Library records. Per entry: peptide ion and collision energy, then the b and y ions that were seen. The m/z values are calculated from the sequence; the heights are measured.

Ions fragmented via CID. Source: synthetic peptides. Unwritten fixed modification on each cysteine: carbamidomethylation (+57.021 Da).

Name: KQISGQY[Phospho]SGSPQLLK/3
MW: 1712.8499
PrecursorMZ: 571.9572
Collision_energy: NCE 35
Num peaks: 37
185.63 10 b3++
257.16 20 b2
260.20 100 y2
299.70 230 y5++
321.68 60 b6++
343.22 80 y6++
370.24 250 b3
371.73 80 y7++
373.28 100 y3
415.24 120 y8++
443.20 999 b7++
457.28 140 b4
486.71 749 b8++
501.34 70 y4
514.30 90 b5
515.22 230 b9++
536.76 430 y9++
558.74 490 b10++
598.39 709 y5
600.79 30 y10++
607.27 10 b11++
629.30 110 y11++
642.36 370 b6
671.30 90 b12++
672.81 290 y12++
685.42 300 y6
727.84 170 b13++
729.36 80 y13++
742.45 629 y7
784.38 759 b14++
793.38 40 y14++
829.48 360 y8
885.39 220 b7
972.42 40 b8
1029.44 50 b9
1072.51 40 y9
1116.47 50 b10

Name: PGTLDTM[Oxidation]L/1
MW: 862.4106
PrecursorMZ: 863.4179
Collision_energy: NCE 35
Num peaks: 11
256.13 20 b3
279.14 30 y2
369.21 80 b4
380.18 90 y3
484.24 999 b5
495.21 30 y4
585.29 250 b6
608.30 80 y5
709.34 80 y6
732.32 320 b7
766.37 20 y7

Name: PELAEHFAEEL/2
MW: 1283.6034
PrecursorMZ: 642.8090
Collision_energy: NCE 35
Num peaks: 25
227.10 50 b2
261.14 30 y2
340.19 40 b3
390.19 20 y3
411.22 50 b4
412.70 70 b7++
437.70 10 y7++
448.22 50 b8++
461.22 20 y4
512.74 220 b9++
529.76 20 y9++
540.27 40 b5
577.26 999 b10++
594.28 20 y10++
608.29 50 y5
677.33 90 b6
745.35 80 y6
824.39 90 b7
874.39 30 y7
895.43 160 b8
945.43 60 y8
1024.47 250 b9
1058.52 110 y9
1153.52 60 b10
1187.56 10 y10

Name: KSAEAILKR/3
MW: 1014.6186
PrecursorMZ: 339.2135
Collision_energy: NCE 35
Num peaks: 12
175.12 40 y1
208.61 40 b4++
265.19 20 y4++
300.67 210 b6++
303.21 70 y2
365.23 40 y6++
400.75 90 y7++
416.30 160 y3
444.27 999 y8++
487.25 20 b5
529.38 20 y4
600.34 40 b6

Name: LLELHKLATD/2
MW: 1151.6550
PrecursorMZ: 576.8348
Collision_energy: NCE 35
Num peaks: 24
227.18 450 b2
235.09 210 y2
306.13 40 y3
342.69 110 y6++
356.22 380 b3
367.73 20 b6++
399.23 130 y7++
419.21 40 y4
424.27 40 b7++
459.79 150 b8++
463.75 689 y8++
469.30 130 b4
510.32 539 b9++
520.29 529 y9++
547.31 559 y5
606.36 300 b5
684.37 999 y6
734.46 170 b6
797.45 569 y7
847.54 270 b7
918.58 470 b8
926.49 649 y8
1019.62 20 b9
1039.58 20 y9

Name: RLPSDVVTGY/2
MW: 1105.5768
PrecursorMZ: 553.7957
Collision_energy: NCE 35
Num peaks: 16
182.08 230 y1
239.10 300 y2
270.19 50 b2
340.15 589 y3
384.22 40 b7++
434.75 190 b8++
439.22 170 y4
454.28 599 b4
463.26 190 b9++
538.29 40 y5
569.30 40 b5
668.37 260 b6
767.44 999 b7
837.40 80 y8
868.49 519 b8
925.51 320 b9

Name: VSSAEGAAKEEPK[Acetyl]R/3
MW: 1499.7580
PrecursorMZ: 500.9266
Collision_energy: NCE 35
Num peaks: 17
187.11 70 b2
345.18 10 b4
401.21 20 b9++
414.73 10 y6++
442.28 70 y3
450.25 20 y7++
465.73 10 b10++
474.22 20 b5
485.77 20 y8++
514.28 140 y9++
530.25 50 b11++
571.32 20 y4
578.78 70 b12++
614.32 80 y11++
657.84 999 y12++
700.36 20 y5
701.35 370 y13++

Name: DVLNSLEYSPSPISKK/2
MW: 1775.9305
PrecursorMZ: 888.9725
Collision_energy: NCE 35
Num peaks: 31
275.21 20 y2
328.19 30 b3
362.24 100 y3
442.23 30 b4
475.32 20 y4
529.26 110 b5
572.38 240 y5
624.85 70 y11++
642.35 70 b6
659.41 110 y6
668.36 120 y12++
725.38 400 y13++
756.46 799 y7
771.39 130 b7
781.92 609 y14++
815.92 40 b15++
831.46 430 y15++
843.49 939 y8
934.45 110 b8
1006.56 999 y9
1021.48 120 b9
1118.54 40 b10
1135.60 879 y10
1205.57 40 b11
1248.68 370 y11
1335.72 390 y12
1415.71 60 b13
1449.76 190 y13
1502.74 30 b14
1562.84 50 y14
1630.83 30 b15

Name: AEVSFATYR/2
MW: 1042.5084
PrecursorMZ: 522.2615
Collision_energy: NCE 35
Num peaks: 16
175.12 20 y1
201.09 469 b2
300.16 285 b3
338.18 173 y2
387.19 194 b4
422.22 235 y7++
439.23 265 y3
486.74 61 y8++
510.27 571 y4
534.26 102 b5
605.29 122 b6
657.34 398 y5
706.34 71 b7
744.37 999 y6
843.44 979 y7
869.40 31 b8

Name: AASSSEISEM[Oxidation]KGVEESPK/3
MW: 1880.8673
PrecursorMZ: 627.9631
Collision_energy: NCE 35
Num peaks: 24
331.20 10 y3
437.24 10 y8++
460.24 20 y4
510.76 50 y9++
533.22 20 b6
569.26 480 b11++
575.28 350 y10++
589.28 50 y5
597.77 50 b12++
618.79 190 y11++
646.30 10 b7
647.30 20 b13++
675.33 100 y12++
688.35 10 y6
733.34 20 b8
739.86 80 y13++
745.37 30 y7
776.35 10 b15++
783.37 100 y14++
826.89 170 y15++
862.38 10 b9
868.39 10 b17++
870.40 999 y16++
905.92 20 y17++